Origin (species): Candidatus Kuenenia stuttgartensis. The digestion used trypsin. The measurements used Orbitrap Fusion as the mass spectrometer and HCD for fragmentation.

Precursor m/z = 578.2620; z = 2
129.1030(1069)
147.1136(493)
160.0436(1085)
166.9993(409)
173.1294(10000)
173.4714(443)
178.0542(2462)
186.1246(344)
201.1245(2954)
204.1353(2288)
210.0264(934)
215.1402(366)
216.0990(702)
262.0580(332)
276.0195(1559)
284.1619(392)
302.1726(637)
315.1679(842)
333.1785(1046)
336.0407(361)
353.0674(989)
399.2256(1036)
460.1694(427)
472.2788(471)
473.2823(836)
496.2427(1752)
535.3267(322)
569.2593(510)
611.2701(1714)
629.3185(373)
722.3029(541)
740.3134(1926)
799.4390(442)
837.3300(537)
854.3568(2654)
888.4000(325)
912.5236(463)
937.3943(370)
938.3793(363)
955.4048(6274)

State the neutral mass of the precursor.
First m/z − 1.00728, then × 2: 1154.509 Da.

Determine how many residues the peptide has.
10 residues long.

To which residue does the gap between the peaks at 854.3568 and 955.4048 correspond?
The gap is 101.0480, which matches threonine (T), residue mass 101.0477.

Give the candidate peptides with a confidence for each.
SLTNEDYEGK, very strong

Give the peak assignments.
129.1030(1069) y1-H2O
147.1136(493) y1
160.0436(1085) ?
166.9993(409) ?
173.1294(10000) a2
173.4714(443) ?
178.0542(2462) ?
186.1246(344) y2-H2O
201.1245(2954) b2
204.1353(2288) y2
210.0264(934) ?
215.1402(366) int(LT)
216.0990(702) int(TN)
262.0580(332) ?
276.0195(1559) ?
284.1619(392) b3-H2O
302.1726(637) b3
315.1679(842) y3-H2O
333.1785(1046) y3
336.0407(361) ?
353.0674(989) ?
399.2256(1036) ?
460.1694(427) int(TNED)
472.2788(471) ?
473.2823(836) ?
496.2427(1752) y4
535.3267(322) ?
569.2593(510) precursor-H2O++
611.2701(1714) y5
629.3185(373) ?
722.3029(541) y6-H2O
740.3134(1926) y6
799.4390(442) ?
837.3300(537) y7-NH3
854.3568(2654) y7
888.4000(325) ?
912.5236(463) ?
937.3943(370) y8-H2O
938.3793(363) y8-NH3
955.4048(6274) y8

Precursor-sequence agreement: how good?
m/z (calc) = 578.2619; error = +0.3 ppm.